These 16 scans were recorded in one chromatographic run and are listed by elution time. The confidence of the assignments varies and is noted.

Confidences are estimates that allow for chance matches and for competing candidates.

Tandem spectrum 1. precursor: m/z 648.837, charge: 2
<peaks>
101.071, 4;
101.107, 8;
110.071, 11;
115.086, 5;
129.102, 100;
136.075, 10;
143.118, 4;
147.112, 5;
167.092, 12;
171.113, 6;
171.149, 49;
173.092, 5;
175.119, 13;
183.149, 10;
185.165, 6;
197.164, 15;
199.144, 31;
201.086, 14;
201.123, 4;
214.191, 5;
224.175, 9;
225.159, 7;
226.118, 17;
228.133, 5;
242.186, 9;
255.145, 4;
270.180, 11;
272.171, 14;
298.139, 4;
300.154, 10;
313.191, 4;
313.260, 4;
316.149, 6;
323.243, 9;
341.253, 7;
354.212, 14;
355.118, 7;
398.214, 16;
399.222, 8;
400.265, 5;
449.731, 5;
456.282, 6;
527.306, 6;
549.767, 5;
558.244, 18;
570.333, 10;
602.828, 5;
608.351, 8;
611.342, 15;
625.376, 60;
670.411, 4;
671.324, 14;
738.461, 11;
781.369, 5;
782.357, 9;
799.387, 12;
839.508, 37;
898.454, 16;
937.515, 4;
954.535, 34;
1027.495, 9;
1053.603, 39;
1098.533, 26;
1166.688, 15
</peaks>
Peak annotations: y1 +K at 147.112 | y3 +H(cam)G at 398.214 | y4 +C(cam) at 558.244 | y5 +I at 671.324 | y6 +Q at 799.387 | y7 +V at 898.454 | y7++ at 449.731 | y8 +E at 1027.495 | y9 +A at 1098.533 | y9++ at 549.767 | b2 +VV at 199.144 | b3 +A at 270.180 | b4 +E at 399.222 | y1-H2O at 129.102 | y6-NH3 at 782.357 | a2 at 171.149 | a3 at 242.186 | int(VAE) at 300.154 | immonium Q at 101.071 | immonium K at 101.107 | immonium H at 110.071
Match: VVAEVQIC(cam)H(cam)GK
Confidence in the match: 75%
Lower-ranked matches: another sequence or form 25%

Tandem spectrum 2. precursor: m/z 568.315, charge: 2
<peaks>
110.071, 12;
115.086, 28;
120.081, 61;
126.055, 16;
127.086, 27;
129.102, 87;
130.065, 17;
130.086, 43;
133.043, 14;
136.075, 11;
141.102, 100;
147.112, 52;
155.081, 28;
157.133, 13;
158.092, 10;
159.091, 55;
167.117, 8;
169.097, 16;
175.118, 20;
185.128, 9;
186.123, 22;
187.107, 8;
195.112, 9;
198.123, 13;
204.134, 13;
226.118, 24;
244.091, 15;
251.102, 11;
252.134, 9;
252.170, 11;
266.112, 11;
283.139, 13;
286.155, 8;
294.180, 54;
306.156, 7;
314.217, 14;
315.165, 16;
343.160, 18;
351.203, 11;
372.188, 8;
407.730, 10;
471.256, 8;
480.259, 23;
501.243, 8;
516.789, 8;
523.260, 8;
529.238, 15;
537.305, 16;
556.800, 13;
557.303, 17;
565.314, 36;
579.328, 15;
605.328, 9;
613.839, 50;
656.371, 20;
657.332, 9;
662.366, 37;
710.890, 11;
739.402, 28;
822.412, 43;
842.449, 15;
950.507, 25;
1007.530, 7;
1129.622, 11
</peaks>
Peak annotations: y1 +K at 147.112 | y2 +F at 294.180 | y3 +W at 480.259 | y4 +V at 579.328 | y7 +GAD at 822.412 | y8 +K at 950.507 | b1 +(cam)-K at 186.123 | b2 +K at 314.217 | b5 +GAD at 557.303 | b6 +V at 656.371 | b7 +W at 842.449 | y1-H2O at 129.102 | y1-NH3 at 130.086 | int(GAD) at 244.091 | int(GADV) at 343.160 | int(KGAD) at 372.188 | immonium F at 120.081 | immonium W at 159.091
Match: (cam)-KKGADVWFK
Confidence in the match: 40%
Lower-ranked matches: K(cam)KGADVWFK 35%; another sequence or form 25%
The peaks do not settle the modification site.

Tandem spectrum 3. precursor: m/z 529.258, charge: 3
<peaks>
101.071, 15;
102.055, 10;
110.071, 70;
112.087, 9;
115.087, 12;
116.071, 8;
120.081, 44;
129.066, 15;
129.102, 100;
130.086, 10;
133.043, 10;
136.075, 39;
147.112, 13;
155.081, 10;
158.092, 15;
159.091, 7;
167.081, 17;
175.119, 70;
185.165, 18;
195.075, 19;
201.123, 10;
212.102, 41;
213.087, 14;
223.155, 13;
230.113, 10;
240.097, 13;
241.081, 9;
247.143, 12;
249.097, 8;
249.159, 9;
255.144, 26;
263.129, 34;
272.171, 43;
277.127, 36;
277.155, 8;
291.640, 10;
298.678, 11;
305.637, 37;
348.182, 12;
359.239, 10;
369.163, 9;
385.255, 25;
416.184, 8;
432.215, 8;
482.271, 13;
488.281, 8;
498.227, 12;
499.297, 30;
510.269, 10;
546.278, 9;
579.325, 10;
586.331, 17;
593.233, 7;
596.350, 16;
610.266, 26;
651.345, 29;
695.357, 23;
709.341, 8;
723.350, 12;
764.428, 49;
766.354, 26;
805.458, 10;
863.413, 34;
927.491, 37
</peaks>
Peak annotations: y1 +R at 175.119 | y4 +NAW at 546.278 | y5 +Y at 709.341 | y6 +G at 766.354 | y7 +P at 863.413 | y7++ at 432.215 | b4++ at 277.127 | b5 +G at 610.266 | b5++ at 305.637 | b6 +L at 723.350 | y1-NH3 at 158.092 | a6 at 695.357 | immonium H at 110.071 | immonium R-NH3 at 112.087 | immonium Y at 136.075 | immonium W at 159.091
Match: SRDH(cam)GLPGYNAWR
Confidence in the match: 25%
Lower-ranked matches: (cam)-SRDHGLPGYNAWR 25%; SRD(cam)HGLPGYNAWR 20%; another sequence or form 30%
The peaks do not settle the modification site.

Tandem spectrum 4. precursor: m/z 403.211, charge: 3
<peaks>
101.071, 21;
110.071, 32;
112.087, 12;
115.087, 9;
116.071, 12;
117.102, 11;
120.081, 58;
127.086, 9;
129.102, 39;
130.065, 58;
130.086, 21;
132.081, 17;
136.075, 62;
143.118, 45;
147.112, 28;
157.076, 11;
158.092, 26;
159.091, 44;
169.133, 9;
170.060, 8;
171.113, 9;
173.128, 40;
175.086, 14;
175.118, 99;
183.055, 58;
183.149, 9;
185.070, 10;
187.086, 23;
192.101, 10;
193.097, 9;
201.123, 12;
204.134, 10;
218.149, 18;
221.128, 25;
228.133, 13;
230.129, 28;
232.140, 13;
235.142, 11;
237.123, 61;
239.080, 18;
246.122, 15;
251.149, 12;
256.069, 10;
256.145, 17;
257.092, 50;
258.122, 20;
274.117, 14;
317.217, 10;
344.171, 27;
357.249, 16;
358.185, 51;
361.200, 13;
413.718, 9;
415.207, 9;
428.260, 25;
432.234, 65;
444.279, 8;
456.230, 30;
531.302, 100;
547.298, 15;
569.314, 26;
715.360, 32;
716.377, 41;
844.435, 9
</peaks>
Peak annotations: y1 +R at 175.118 | y2 +G at 232.140 | y4 +SH at 456.230 | y5 +L at 569.314 | y6 +F at 716.377 | y7 +Q at 844.435 | y1-NH3 at 158.092 | y7-H2O++ at 413.718 | a2 at 237.123 | immonium Q at 101.071 | immonium H at 110.071 | immonium R-NH3 at 112.087 | immonium F at 120.081 | immonium Y at 136.075
Match: TYVQFLSHGR
Confidence in the match: 98%

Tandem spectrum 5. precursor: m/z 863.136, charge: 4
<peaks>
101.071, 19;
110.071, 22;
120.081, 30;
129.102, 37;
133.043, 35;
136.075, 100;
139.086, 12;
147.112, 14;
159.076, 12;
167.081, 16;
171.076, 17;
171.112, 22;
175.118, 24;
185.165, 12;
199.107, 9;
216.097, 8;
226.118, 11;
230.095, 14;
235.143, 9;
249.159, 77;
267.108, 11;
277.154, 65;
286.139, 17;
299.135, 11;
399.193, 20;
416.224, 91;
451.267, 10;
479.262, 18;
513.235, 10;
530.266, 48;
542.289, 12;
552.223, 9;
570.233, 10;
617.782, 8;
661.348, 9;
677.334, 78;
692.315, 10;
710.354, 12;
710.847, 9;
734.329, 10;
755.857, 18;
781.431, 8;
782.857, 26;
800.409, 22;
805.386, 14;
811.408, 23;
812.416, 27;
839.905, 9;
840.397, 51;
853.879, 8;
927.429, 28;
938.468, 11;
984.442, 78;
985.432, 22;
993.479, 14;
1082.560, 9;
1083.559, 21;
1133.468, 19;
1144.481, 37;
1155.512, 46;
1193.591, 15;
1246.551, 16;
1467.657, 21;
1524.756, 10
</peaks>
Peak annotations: y1 +R at 175.118 | y4 +PGS at 416.224 | y5 +N at 530.266 | y6 +F at 677.334 | y7 +Y at 840.397 | y8 +S at 927.429 | y9 +G at 984.442 | y10 +C(cam) at 1144.481 | b2 +IY at 277.154 | b6 at 661.348 | b9 +INH(cam) at 1082.560 | y4-NH3 at 399.193 | y5-NH3 at 513.235 | a2 at 249.159 | int(SA) at 159.076 | int(AV) at 171.112 | int(SAG) at 216.097 | int(VDA) at 286.139 | immonium H at 110.071 | immonium F at 120.081 | immonium C(cam) at 133.043 | immonium Y at 136.075
Match: IYVDAVINH(cam)MC(cam)GNAVSAGTSSTC(cam)GSYFNPGSR
Confidence in the match: 35%
Lower-ranked matches: another sequence or form 65%

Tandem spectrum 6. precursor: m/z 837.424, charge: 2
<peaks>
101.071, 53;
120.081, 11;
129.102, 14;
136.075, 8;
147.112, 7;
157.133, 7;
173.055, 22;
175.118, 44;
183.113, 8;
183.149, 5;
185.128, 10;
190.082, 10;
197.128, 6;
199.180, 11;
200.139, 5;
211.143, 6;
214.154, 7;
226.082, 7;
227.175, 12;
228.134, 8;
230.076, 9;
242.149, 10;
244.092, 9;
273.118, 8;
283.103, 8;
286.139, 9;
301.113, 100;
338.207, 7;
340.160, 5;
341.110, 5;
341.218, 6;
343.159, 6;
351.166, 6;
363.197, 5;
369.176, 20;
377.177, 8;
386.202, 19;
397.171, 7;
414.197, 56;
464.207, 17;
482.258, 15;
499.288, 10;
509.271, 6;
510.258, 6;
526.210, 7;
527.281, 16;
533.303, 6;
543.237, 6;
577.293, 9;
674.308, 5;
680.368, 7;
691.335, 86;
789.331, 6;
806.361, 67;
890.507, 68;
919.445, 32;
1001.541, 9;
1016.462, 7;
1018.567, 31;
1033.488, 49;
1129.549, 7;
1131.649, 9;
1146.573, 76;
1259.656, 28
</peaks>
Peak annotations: y1 +K at 147.112 | y6 at 577.293 | y8 +GG at 691.335 | y9 +D at 806.361 | y10 +L at 919.445 | y1-H2O at 129.102 | y8-NH3 at 674.308 | y9-NH3 at 789.331 | immonium Q at 101.071
Match: AQLNQLSLDGGTGSGQK
Confidence in the match: 45%
Lower-ranked matches: another sequence or form 55%

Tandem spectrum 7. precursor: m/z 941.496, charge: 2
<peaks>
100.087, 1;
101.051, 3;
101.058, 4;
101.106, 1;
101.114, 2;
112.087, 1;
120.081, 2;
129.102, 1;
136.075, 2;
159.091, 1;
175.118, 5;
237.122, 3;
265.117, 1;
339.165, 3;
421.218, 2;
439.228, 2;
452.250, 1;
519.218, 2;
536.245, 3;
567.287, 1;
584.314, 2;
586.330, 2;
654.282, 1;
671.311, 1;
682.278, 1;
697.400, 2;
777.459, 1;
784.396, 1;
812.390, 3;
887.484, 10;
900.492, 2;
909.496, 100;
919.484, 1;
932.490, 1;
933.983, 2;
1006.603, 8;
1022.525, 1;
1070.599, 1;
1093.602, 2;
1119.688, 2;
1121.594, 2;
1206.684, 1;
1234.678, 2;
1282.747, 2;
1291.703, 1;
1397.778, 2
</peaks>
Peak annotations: y1 +R at 175.118 | y10 at 1070.599 | b2 +TY at 265.117 | b3 +R at 421.218 | b4 +D at 536.245 | b6 +YL at 812.390 | b8 +PL at 1022.525 | b9 +V at 1121.594 | b10 +L at 1234.678 | b11 +G at 1291.703 | y6-CH4SO at 584.314 | y7-CH4SO at 697.400 | y10-CH4SO at 1006.603 | y11-CH4SO at 1119.688 | y12-CH4SO at 1282.747 | y13-CH4SO at 1397.778 | b4-NH3 at 519.218 | b5-NH3 at 682.278 | a2 at 237.122 | a6 at 784.396 | a9 at 1093.602 | a10 at 1206.684 | prec-CH4SO++ at 909.496 | prec-H2O++ at 932.490 | immonium R-NH3 at 112.087 | immonium Y at 136.075
Match: TYRDYLPLVLGPTAM(ox)R
Confidence in the match: 98%

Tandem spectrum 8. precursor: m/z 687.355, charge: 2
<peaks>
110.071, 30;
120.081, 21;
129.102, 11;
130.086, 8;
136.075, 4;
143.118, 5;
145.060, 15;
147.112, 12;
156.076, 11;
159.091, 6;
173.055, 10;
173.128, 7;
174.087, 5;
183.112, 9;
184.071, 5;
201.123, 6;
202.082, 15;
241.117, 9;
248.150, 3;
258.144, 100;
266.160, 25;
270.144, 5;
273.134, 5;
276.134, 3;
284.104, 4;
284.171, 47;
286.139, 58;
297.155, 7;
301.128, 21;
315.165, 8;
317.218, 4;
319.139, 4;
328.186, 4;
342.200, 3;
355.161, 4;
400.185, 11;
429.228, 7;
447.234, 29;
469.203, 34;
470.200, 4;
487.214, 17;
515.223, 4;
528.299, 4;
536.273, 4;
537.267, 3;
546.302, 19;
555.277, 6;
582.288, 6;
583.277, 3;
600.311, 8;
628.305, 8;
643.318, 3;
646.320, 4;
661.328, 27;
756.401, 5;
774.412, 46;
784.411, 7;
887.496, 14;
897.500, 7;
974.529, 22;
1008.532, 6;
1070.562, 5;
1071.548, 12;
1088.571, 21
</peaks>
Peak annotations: y1 +K at 147.112 | y3 +GL at 317.218 | y7 at 784.411 | y8 +L at 897.500 | b3 +GGS at 202.082 | y1-H2O at 129.102 | y1-NH3 at 130.086 | y9-NH3 at 1008.532 | b3-H2O at 184.071 | a3 at 174.087 | immonium F at 120.081
Match: GGSFQLN(-nh3)ELQGLK
Confidence in the match: 25%
Lower-ranked matches: GGSFQLNELQ(-nh3)GLK 15%; another sequence or form 60%
The peaks do not settle the modification site.

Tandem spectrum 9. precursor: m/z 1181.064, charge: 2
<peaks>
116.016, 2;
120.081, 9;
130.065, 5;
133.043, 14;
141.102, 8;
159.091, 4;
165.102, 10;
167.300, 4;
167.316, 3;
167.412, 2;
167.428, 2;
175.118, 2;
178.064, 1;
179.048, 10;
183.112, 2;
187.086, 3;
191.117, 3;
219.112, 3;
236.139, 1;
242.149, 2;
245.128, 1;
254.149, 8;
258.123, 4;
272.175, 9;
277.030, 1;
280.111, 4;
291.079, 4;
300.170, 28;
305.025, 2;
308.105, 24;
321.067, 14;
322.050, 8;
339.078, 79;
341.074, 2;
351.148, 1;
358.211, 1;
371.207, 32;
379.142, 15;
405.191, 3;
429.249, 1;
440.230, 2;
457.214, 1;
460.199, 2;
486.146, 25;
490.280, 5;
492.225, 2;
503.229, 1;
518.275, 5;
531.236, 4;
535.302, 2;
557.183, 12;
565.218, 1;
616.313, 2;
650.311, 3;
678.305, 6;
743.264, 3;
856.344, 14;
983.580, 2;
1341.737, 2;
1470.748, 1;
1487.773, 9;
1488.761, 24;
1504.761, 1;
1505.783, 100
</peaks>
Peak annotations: y1 +R at 175.118 | b6 at 650.311 | y4-NH3 at 457.214 | b2-H2O at 187.086 | immonium F at 120.081
Match: GFNPHPSRFMDLDELQNQGR selected as M+3
Confidence in the match: 55%
Lower-ranked matches: another sequence or form 45%

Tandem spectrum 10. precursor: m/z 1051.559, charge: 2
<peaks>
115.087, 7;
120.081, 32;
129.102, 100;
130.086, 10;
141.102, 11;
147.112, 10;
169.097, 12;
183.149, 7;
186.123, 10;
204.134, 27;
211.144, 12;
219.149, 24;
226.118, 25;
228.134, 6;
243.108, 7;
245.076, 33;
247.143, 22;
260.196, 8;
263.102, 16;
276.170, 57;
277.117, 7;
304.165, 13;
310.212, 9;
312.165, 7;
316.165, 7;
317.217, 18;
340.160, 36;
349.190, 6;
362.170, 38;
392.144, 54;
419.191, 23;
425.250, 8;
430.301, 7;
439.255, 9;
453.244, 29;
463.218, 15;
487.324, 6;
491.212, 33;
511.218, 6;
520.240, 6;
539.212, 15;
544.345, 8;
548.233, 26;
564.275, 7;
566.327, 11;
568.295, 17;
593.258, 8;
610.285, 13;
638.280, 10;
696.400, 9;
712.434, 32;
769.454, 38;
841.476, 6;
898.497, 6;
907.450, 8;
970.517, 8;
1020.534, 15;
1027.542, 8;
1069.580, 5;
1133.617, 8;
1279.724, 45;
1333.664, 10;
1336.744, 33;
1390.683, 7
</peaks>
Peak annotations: y1 +K at 147.112 | y2 +I at 260.196 | y4 +NL at 487.324 | y6 +PQ at 712.434 | y7 +E at 841.476 | y8 +E at 970.517 | y9 +V at 1069.580 | y11 +PL at 1279.724 | b2 +VF at 247.143 | b3 +D at 362.170 | b4 +E at 491.212 | b5 +F at 638.280 | b11 at 1390.683 | y1-H2O at 129.102 | y1-NH3 at 130.086 | a2 at 219.149 | a4 at 463.218 | a5 at 610.285 | int(PLV) at 310.212 | int(PQN) at 340.160 | int(FDE) at 392.144 | int(PLVE) at 439.255 | int(PQNL) at 453.244 | int(FDEF) at 539.212 | int(PQNLI) at 566.327 | int(PLVEE) at 568.295 | immonium F at 120.081
Match: VFDEFK(cam)PLVEEPQNLIK
Confidence in the match: 45%
Lower-ranked matches: (cam)-VFDEFKPLVEEPQNLIK 10%; VFDEFKPLVEEPQNLIK(cam) 5%; another sequence or form 40%
The peaks do not settle the modification site.

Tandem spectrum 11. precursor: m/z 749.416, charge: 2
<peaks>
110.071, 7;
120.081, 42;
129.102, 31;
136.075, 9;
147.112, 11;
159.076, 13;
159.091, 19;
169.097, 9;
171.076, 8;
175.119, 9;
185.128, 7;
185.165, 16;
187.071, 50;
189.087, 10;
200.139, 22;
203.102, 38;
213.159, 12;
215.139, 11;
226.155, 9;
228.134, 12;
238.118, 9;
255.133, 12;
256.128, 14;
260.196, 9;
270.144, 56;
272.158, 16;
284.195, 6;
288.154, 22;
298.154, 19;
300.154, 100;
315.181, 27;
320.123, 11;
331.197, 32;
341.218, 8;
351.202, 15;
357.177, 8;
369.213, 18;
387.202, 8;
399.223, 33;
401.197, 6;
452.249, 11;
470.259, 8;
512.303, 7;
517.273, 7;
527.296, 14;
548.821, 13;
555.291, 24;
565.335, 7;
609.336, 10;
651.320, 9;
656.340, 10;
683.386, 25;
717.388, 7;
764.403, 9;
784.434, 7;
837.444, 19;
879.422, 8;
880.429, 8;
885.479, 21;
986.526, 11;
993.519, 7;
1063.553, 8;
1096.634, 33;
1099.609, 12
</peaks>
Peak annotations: y2 +PS at 203.102 | y3 +K at 331.197 | y4 +W at 517.273 | y6 +SL at 717.388 | y8 +PA at 885.479 | y9 +T at 986.526 | y10 +L at 1099.609 | b2 +DA at 187.071 | b3 +L at 300.154 | b4 +V at 399.223 | b5 +L at 512.303 | y13-NH3++ at 683.386 | a2 at 159.076 | a3 at 272.158 | int(PAS-H2O) at 238.118 | int(PAS) at 256.128 | int(TPA) at 270.144 | int(ALV) at 284.195 | int(TPAS) at 357.177 | int(PASL) at 369.213 | int(SLW) at 387.202 | int(PASLW) at 555.291 | immonium W at 159.091
Match: DALVLTPASLWKPS
Confidence in the match: 99%

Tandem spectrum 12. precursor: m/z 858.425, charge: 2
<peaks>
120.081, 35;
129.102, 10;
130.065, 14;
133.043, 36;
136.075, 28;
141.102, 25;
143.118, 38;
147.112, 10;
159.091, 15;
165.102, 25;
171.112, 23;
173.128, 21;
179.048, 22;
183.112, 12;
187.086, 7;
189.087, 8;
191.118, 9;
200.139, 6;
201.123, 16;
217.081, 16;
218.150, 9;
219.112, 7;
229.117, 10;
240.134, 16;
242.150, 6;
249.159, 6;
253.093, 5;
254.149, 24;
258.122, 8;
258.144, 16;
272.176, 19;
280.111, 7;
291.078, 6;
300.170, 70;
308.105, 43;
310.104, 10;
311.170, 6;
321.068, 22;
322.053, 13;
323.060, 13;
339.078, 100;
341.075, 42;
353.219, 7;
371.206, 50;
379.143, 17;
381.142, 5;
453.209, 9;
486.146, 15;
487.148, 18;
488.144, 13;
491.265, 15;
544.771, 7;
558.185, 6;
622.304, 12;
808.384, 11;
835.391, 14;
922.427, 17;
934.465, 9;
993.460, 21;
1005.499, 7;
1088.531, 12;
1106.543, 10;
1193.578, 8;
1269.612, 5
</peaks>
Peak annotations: b2 +SL at 201.123 | b4 +HD at 453.209 | b8 at 835.391 | b9 +V at 934.465 | b10 +A at 1005.499 | b11 +T at 1106.543 | b12 +Y at 1269.612 | y2-H2O at 229.117 | b2-H2O at 183.112 | b11-H2O at 1088.531 | b11-H2O++ at 544.771 | a2 at 173.128 | immonium Y at 136.075
Match: SLHDPDGLVATYISEV
Confidence in the match: 85%
Lower-ranked matches: another sequence or form 15%

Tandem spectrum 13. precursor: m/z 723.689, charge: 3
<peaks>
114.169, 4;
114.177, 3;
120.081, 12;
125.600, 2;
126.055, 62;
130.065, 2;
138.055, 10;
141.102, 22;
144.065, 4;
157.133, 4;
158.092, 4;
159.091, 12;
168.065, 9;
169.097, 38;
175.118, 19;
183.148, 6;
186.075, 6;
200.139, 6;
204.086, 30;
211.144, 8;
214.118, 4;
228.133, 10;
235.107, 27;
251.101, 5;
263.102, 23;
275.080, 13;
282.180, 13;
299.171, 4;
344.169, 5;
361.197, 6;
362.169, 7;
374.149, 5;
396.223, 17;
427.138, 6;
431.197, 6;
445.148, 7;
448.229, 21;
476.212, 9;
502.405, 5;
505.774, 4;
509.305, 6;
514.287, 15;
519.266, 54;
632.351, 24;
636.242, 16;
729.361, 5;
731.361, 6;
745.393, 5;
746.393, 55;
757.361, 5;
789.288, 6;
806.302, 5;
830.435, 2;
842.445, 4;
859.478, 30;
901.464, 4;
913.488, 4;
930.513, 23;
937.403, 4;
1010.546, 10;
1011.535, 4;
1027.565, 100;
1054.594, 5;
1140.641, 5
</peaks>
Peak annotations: none made
Match: unidentified

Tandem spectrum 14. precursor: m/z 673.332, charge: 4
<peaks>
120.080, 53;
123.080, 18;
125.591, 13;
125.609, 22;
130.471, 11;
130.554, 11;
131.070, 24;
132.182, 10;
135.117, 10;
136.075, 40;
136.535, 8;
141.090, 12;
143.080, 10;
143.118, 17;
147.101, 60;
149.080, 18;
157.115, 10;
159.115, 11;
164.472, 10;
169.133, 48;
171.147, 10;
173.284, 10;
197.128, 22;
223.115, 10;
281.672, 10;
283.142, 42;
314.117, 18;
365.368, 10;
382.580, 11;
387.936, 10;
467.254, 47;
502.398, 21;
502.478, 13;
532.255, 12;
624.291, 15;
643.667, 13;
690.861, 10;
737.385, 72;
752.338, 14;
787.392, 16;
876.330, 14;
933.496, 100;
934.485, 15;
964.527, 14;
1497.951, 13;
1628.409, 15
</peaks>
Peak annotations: none made
Match: no confident match

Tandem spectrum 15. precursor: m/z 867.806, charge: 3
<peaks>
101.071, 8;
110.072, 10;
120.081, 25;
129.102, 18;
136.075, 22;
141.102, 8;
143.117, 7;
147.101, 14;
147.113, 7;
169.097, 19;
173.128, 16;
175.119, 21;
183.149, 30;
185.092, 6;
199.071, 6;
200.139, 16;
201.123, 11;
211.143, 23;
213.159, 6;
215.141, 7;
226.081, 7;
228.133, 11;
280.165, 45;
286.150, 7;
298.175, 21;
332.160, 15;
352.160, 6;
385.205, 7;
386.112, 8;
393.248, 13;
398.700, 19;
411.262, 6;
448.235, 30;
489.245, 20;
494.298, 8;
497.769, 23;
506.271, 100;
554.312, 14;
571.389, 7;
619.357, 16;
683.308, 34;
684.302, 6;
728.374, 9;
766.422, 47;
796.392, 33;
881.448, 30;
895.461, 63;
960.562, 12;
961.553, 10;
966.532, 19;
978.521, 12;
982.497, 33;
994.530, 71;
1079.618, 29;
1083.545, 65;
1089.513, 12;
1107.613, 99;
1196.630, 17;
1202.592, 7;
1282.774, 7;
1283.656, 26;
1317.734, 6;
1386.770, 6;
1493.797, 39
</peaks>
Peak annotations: none made
Match: unidentified

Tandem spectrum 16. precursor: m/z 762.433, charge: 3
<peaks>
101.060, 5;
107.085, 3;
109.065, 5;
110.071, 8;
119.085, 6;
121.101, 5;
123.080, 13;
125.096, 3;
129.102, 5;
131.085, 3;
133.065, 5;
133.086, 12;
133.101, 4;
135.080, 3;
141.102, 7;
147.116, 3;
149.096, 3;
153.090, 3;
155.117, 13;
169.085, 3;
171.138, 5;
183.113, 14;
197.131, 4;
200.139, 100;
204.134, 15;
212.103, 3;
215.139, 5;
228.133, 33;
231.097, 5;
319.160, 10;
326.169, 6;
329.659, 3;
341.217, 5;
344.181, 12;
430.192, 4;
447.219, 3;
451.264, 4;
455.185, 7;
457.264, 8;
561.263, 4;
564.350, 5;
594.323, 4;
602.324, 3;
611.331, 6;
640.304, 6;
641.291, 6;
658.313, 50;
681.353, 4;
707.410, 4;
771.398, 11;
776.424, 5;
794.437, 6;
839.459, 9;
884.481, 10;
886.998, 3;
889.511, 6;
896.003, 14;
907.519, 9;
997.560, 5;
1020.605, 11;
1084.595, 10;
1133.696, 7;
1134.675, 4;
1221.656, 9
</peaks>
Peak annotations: b5 at 594.323 | b6 +L at 707.410
Match: LLYGFLIKANNSWFQSILR selected as M+2
Confidence in the match: 35%
Lower-ranked matches: ALVAKEALVSQMRQELIDLR selected as M+2 10%; another sequence or form 55%
The fragments do not clearly separate these candidates.

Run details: The study's record names Mycobacterium tuberculosis and Homo sapiens. Proteomic survey of sputum and blood plasma from people with active tuberculosis, latent tuberculosis and healthy individuals, aiming to find biomarkers that distinguish infection outcomes. Recorded for this sample: extract: FASP tryptic digest. The protein sample was treated with trypsin for digestion. Precursors were fragmented using HCD; instrument: Q Exactive.